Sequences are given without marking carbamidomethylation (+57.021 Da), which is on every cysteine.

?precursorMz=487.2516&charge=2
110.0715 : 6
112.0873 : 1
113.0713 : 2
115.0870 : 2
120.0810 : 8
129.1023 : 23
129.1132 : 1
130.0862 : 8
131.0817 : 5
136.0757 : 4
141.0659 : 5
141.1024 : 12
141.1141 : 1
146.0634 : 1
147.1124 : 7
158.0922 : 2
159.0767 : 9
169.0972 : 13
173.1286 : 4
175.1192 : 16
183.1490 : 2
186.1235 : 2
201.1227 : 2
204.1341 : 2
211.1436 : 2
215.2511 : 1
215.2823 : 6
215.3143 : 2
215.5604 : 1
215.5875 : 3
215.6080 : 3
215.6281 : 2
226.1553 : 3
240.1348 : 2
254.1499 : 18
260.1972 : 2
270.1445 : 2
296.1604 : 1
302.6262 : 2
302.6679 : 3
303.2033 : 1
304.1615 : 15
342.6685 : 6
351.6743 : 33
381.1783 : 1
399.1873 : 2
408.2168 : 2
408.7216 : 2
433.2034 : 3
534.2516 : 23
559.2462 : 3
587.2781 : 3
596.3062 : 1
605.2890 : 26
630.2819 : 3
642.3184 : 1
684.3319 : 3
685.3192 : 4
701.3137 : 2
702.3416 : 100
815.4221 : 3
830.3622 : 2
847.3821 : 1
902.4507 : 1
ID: ASLPATEER [almost certain]
PTMs: none | Chemical formula: C40H68N12O16 | Calculated monoisotopic mass: 972.4876 Da | Error: +1.0 ppm | Bonds covered: 8 of 8 | Taxon: Brachypodium distachyon | Measured neutral mass: 972.489 Da | Order not shown by the fragments: none
What each peak is: {"175.1192": "y1", "304.1615": "y2", "433.2034": "y3", "534.2516": "y4", "605.2890": "y5", "702.3416": "y6", "351.6743": "y6(2+)", "815.4221": "y7", "408.2168": "y7(2+)", "902.4507": "y8", "159.0767": "b2", "158.0922": "y1-17", "587.2781": "y5-18", "684.3319": "y6-18", "685.3192": "y6-17", "342.6685": "y6-18(2+)", "141.0659": "b2-18", "254.1499": "b3-18", "131.0817": "a2", "141.1024": "int. PA-28", "169.0972": "int. PA", "173.1286": "int. SL-28", "183.1490": "int. LP-28", "201.1227": "int. SL", "211.1436": "int. LP", "270.1445": "int. PAT", "399.1873": "int. PATE", "112.0873": "imm. R-17", "129.1132": "imm. R"}

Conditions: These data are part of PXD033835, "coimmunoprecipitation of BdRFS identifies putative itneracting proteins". The specimen is from Brachypodium distachyon. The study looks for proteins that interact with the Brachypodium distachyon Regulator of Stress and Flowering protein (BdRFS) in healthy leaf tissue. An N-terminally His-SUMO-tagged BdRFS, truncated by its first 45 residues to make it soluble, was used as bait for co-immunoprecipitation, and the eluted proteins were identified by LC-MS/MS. The sample: material: leaf; health: healthy; extract: co-immunoprecipitation eluate, in-gel trypsin digest. The proteins had been digested by trypsin. Which instrument and fragmentation? Q Exactive HF and HCD.